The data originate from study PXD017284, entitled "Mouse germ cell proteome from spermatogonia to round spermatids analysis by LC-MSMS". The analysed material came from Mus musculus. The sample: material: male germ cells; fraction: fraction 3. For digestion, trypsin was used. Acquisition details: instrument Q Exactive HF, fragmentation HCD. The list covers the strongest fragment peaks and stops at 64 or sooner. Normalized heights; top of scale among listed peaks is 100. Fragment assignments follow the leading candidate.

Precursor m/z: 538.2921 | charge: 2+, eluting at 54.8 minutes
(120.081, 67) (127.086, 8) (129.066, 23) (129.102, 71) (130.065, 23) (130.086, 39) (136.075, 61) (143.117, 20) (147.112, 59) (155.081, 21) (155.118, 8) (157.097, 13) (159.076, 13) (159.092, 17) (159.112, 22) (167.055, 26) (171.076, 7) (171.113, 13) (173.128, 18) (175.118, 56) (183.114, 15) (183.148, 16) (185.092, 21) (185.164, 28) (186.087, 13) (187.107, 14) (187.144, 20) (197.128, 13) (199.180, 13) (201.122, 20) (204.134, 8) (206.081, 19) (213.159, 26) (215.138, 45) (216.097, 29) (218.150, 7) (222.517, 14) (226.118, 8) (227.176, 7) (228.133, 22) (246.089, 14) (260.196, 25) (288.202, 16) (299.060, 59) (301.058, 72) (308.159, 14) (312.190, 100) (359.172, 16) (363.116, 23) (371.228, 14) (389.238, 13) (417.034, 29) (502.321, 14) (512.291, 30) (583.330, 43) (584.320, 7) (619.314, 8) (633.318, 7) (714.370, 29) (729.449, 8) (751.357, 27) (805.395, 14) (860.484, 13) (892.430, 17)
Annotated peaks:
129.102  y1-H2O
130.086  y1-NH3
147.112  y1
216.097  b2
260.196  y2
371.228  y3-H2O
389.238  y3
502.321  y4
729.449  y6
860.484  y7
Best candidate: TNMNLIEIK (very likely)
Modified residues: none | Formula: C46H82N12O15S | Calculated monoisotopic mass: 1074.5743 Da | Explained intensity: 18% | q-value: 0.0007 | Organism: Mus musculus